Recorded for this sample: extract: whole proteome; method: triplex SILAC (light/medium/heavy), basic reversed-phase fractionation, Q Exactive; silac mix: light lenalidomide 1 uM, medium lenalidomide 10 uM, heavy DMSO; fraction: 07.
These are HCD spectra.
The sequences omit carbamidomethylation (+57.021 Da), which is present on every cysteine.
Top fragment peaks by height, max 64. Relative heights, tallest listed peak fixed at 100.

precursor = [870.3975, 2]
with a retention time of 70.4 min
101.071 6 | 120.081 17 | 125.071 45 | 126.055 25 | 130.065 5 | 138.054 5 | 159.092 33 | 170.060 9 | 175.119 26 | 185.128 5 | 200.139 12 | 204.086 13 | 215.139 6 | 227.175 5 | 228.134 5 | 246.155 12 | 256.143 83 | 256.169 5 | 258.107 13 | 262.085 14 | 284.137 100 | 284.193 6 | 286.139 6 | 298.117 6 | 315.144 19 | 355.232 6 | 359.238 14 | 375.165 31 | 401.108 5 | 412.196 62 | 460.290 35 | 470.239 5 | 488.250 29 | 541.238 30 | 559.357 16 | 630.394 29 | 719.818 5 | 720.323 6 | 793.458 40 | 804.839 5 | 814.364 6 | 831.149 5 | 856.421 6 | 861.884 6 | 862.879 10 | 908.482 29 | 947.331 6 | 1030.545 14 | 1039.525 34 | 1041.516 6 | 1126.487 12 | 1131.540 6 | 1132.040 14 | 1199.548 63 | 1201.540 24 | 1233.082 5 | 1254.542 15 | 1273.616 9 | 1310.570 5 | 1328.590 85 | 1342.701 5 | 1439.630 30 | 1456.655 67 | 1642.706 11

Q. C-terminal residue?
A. Arginine, i.e. R.

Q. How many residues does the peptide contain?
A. It has 14 residues.

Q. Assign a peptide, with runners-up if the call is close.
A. PWQECMDYAVTLAR (prob. 99%)

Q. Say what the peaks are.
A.
Imm-Q: 101.071
Imm-W: 159.092
y_1: 175.119
int(LA): 185.128
int(TL): 215.139
y_2: 246.155
a_2: 256.143
int(QE): 258.107
b_2: 284.137
int(WQ): 315.144
y_3: 359.238
b_3: 412.196
y_4: 460.290
b_4: 541.238
y_5: 559.357
y_6: 630.394
y_12-H2O++: 719.818
y_12-NH3++: 720.323
y_7: 793.458
p-NH3++: 861.884
y_8: 908.482
b_7: 947.331
y_9: 1039.525
y_10: 1199.548
y_11-H2O: 1310.570
y_11: 1328.590
y_12-NH3: 1439.630
y_12: 1456.655
y_13: 1642.706

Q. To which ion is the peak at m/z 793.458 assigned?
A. m/z 793.458 is labelled y_7, which refers to the last 7 residues (YAVTLAR), charge 1+.

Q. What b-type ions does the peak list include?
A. b2, b3, b4 and b7.

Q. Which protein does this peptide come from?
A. Inositol monophosphatase 1 (IMPA1, P29218), residues 4 to 17.

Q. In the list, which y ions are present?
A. y1, y2, y3, y4, y5, y6, y7, y8, y9, y10, y11, y12 and y13.